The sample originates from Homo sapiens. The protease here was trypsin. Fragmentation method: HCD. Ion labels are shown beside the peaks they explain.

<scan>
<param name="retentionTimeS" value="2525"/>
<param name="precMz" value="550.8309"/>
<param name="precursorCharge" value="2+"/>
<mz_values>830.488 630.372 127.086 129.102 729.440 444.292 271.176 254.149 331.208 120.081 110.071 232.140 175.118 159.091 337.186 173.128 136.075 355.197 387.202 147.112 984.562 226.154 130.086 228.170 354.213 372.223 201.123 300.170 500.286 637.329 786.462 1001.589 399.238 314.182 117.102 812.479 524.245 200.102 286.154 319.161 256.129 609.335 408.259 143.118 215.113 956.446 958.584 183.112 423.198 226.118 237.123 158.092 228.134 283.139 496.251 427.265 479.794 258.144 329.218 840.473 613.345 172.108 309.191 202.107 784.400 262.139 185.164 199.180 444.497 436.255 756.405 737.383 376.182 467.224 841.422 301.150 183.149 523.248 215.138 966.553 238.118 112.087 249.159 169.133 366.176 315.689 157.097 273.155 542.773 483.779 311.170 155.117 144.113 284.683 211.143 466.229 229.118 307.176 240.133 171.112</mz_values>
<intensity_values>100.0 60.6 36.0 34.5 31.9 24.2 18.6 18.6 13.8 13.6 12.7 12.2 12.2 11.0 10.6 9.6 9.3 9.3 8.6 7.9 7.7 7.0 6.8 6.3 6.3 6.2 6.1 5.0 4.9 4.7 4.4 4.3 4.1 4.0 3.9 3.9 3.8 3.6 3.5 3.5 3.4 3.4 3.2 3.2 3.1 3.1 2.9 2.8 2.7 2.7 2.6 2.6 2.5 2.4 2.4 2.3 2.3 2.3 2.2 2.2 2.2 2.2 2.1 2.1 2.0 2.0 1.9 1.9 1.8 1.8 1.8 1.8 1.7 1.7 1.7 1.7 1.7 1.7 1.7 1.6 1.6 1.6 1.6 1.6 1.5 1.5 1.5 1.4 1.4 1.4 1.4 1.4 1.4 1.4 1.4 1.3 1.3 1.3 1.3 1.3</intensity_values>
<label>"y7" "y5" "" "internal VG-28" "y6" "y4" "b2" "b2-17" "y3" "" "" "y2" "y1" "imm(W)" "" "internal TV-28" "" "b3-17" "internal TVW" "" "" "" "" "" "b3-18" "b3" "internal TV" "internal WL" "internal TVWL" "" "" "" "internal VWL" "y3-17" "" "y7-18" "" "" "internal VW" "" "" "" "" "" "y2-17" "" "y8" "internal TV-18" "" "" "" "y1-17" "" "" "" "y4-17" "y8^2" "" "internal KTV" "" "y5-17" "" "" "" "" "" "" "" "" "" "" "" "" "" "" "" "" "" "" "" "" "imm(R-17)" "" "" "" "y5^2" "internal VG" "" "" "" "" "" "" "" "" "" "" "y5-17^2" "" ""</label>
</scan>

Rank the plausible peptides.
{"(carb)-VKTVWLVGR": "99%"}